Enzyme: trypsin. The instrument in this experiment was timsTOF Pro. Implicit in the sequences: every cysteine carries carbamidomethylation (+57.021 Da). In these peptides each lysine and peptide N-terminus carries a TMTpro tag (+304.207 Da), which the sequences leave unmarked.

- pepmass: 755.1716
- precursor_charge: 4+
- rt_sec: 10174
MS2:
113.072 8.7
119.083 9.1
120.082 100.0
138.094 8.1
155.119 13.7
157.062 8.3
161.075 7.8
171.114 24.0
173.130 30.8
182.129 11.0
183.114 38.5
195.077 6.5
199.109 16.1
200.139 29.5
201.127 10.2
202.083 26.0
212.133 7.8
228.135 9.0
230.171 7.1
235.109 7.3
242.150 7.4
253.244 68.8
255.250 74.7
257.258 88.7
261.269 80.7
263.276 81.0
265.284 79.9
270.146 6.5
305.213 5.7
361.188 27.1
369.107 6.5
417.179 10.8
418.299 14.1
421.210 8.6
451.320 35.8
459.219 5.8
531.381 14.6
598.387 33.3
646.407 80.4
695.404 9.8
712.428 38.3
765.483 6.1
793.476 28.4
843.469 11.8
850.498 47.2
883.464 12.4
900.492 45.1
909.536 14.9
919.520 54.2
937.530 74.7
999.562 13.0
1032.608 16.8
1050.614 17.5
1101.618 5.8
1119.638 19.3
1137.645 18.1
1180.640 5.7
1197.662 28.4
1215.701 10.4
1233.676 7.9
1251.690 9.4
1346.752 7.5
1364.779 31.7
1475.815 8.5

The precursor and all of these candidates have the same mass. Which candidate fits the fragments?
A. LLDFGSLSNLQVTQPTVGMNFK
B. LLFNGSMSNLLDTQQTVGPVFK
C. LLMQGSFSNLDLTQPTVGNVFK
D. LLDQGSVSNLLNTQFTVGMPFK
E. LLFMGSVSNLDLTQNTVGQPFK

A; LLDFGSLSNLQVTQPTVGMNFK. For the b and y ions, the match counts are 17 for A, 4 for B, 4 for C, 6 for D and 4 for E.

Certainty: 99%
Interpreted peaks: 120.082 Imm-F | 171.114 int. PT-CO | 199.109 int. PT | 200.139 int. NL-CO | 202.083 int. SN | 228.135 int. NL | 242.150 int. LQ | 305.213 whole tag | 418.299 b1 | 451.320 y1 | 531.381 b2 | 598.387 y2 | 646.407 b3 | 695.404 y3-NH3 | 712.428 y3 | 765.483 a4 | 793.476 b4 | 843.469 y4 | 850.498 b5 | 883.464 y5-NH3 | 900.492 y5 | 909.536 a6 | 919.520 b6-H2O | 937.530 b6 | 999.562 y6 | 1032.608 b7-H2O | 1050.614 b7 | 1119.638 b8-H2O | 1137.645 b8 | 1180.640 y8-NH3 | 1197.662 y8 | 1233.676 b9-H2O | 1251.690 b9 | 1346.752 b10-H2O | 1364.779 b10 | 1475.815 b11-NH3